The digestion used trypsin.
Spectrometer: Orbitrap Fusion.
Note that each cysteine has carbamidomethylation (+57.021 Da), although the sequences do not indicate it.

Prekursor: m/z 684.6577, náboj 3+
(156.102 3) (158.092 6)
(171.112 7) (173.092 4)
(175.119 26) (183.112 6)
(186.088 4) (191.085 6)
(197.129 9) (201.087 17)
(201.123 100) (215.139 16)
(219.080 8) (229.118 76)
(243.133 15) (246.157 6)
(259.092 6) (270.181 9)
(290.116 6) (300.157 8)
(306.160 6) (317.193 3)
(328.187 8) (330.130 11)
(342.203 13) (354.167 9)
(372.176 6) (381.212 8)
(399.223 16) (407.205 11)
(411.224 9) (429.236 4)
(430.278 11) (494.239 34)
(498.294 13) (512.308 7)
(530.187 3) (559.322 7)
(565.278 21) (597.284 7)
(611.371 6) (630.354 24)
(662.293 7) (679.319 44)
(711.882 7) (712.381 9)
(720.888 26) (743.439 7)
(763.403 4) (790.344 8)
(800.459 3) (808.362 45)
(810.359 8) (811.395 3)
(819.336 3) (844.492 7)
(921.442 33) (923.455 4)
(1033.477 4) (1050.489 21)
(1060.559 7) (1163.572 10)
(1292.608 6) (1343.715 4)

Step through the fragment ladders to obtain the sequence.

At charge 3+, a precursor m/z of 684.6577 gives a neutral mass of 2050.951 Da.

y ladder from the C-terminus, baseline water + proton = 19.018:
y1 175.119: +156.101 = R
y2 306.160: +131.041 = M
y3 407.205: +101.045 = T
y4 494.239: +87.034 = S
y5 565.278: +71.039 = A
y6 679.319: +114.041 = N
y7 808.362: +129.043 = E
y8 921.442: +113.080 = L/I
y9 1050.489: +129.047 = E
y10 1163.572: +113.083 = L/I
y11 1292.608: +129.036 = E
Last y ion to whole peptide (MH+): 759.35 = a gap that this step does not resolve

The b series goes from the N-terminus, and its starting value is a proton (1.007):
b2 229.118: +228.111 = a gap consistent with D + L/I, or E + V, or M + P
b3 342.203: +113.085 = L/I
b4 429.236: +87.033 = S

The complement of y 1292.608 lies 331.12 from b 429.236: a gap that this step does not resolve

What the steps support is {228.111}LS{331.12}ELELENASTMR; they leave the rest open. L is written for L/I.

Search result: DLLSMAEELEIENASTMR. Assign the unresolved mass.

- DL: calculated 228.111, observed 228.111
- MAE: calculated 331.120, observed 331.12
Peptide mass: 2050.955 Da (calculated).

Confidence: high, 99%
Annotated peaks: 175.12: y1; 306.16: y2; 407.21: y3; 494.24: y4; 565.28: y5; 679.32: y6; 808.36: y7; 921.44: y8; 1050.49: y9; 1163.57: y10; 1292.61: y11; 229.12: b2; 342.20: b3; 429.24: b4; 158.09: y1-17; 662.29: y6-17; 790.34: y7-18; 411.22: b4-18; 201.12: a2; 173.09: int. AE-28; 186.09: int. NA; 191.09: int. SM-28; 201.09: int. AE; 215.14: int. EL-28; 219.08: int. SM; 243.13: int. EL; 259.09: int. EE; 290.12: int. SMA; 330.13: int. AEE; 354.17: int. EEL-18; 372.18: int. EEL
Probable co-eluting peptide: VEVAVIPPSVTDTLAELAAR, charge 3, m/z 684.38; its peaks: 246.16: y2; 317.19: y3; 328.19: b3; 399.22: b4; 430.28: y4; 498.29: b5; 559.32: y5; 630.35: y6; 743.44: y7; 844.49: y8; 1060.56: y10; 1343.72: y13